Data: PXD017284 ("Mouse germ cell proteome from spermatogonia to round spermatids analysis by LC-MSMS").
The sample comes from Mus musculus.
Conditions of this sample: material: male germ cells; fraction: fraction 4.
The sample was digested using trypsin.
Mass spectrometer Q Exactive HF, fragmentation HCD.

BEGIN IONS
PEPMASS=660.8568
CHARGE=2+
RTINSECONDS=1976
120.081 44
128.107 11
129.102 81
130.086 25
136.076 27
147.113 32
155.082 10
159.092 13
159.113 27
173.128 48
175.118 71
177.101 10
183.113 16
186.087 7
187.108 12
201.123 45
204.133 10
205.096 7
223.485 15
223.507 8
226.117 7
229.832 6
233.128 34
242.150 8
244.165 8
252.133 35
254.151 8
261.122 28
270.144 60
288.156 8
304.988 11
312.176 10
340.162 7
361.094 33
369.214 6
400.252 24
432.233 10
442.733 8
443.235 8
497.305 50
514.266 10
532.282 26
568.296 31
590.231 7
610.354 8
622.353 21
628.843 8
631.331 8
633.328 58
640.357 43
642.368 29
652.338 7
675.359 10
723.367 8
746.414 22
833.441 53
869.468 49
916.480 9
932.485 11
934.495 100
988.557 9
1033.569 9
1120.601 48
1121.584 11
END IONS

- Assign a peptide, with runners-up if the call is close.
  VTSVTSLTTQQR
Match confidence: 0.99

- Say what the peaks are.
  int SV-CO: 159.11
a2: 173.13
y1: 175.12
b2-H2O: 183.11
int SV: 187.11
b2: 201.12
b3-H2O: 270.14
b3: 288.16
b4-H2O: 369.21
y4-H2O: 514.27
y4: 532.28
y5: 633.33
precursor-NH3^2: 652.34
y6: 746.41
y7: 833.44
y8-H2O: 916.48
y8: 934.50
y9: 1033.57
y10: 1120.60

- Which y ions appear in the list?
  y1, y4, y5, y6, y7, y8, y9 and y10.

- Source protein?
  Myb-binding protein 1A (Mybbp1a, Q7TPV4), residues 557 to 568.

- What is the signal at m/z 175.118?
  Ion: y1. m/z: 175.118. Corresponds to the last residue (R), charge 1+.